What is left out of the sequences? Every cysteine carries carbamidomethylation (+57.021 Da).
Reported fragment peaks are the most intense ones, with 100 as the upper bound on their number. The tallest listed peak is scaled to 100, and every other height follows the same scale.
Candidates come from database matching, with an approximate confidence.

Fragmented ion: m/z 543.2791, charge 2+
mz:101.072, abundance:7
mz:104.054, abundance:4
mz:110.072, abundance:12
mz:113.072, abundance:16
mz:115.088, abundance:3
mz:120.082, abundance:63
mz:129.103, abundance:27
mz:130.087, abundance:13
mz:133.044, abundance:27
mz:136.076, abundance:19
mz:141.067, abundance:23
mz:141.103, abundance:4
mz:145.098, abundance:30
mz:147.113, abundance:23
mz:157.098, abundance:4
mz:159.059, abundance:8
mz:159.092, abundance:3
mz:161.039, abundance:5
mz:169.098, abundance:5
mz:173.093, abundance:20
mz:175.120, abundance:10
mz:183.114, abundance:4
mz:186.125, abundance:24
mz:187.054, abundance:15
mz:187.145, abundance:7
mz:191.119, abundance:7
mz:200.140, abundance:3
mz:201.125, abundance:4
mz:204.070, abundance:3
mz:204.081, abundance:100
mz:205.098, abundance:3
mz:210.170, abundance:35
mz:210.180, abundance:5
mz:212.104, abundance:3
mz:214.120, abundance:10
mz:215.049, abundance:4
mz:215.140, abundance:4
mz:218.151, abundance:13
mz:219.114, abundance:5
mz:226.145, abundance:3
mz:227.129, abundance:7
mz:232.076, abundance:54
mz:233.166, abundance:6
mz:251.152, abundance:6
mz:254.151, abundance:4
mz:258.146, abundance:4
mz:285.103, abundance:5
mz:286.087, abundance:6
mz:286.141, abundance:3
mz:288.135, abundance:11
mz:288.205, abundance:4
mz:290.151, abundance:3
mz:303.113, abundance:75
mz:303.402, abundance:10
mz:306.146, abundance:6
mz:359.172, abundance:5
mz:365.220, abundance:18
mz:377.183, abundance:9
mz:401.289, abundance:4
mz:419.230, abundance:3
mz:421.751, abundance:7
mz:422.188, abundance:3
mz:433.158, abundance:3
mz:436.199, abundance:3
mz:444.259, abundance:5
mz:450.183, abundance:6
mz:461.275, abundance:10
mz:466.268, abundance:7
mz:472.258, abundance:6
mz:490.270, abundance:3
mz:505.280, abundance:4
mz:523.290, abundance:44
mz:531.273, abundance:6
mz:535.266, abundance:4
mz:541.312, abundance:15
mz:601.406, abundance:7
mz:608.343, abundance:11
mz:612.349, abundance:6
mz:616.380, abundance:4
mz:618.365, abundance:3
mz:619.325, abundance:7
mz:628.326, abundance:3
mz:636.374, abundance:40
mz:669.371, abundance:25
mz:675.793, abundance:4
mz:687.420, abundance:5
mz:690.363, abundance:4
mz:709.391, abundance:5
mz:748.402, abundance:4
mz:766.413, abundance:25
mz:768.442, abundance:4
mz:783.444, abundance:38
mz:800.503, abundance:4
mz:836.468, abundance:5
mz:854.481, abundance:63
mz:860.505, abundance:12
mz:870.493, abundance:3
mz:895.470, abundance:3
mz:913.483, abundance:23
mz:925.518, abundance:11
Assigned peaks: {"y1 +K": 147.113, "y2 +A": 218.151, "y3 +F": 365.220, "y4 +T": 466.268, "y5 +G": 523.290, "y6 +I": 636.374, "y7 +F": 783.444, "y8 +A": 854.481, "y9 +A": 925.518, "b2 +CA": 232.076, "b3 +A": 303.113, "b4 +F": 450.183, "y1-H2O": 129.103, "y1-NH3": 130.087, "y2-H2O": 200.140, "y2-NH3": 201.125, "y5-H2O": 505.280, "y6-H2O": 618.365, "y7-NH3": 766.413, "y8-H2O": 836.468, "y8-NH3++": 419.230, "b3-H2O": 285.103, "a1": 133.044, "a2": 204.081, "a4": 422.188, "internal-AF-CO": 191.119, "internal-AF": 219.114, "internal-GTF-H2O": 288.135, "internal-AAF": 290.151, "internal-GTF": 306.146, "internal-GTFA": 377.183, "immonium F": 120.082}
Match: CAAFIGTFAK
Confidence in the match: very high, 99%
Modifications: only the fixed ones
Error: +5.6 ppm
Matched intensity: 57%
Bonds covered: 9 of 9
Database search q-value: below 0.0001
From protein: Enoyl-CoA delta isomerase 1, mitochondrial (Dmel\CG4594, Q9VL67)
Neutral mass: 1084.544 Da
Residues the ladder does not order: none

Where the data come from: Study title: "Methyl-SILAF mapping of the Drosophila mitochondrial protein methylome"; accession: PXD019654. Species: Drosophila melanogaster. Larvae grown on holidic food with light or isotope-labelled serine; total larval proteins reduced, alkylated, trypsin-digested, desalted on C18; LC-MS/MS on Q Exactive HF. For digestion, trypsin was used. Acquired with HCD fragmentation.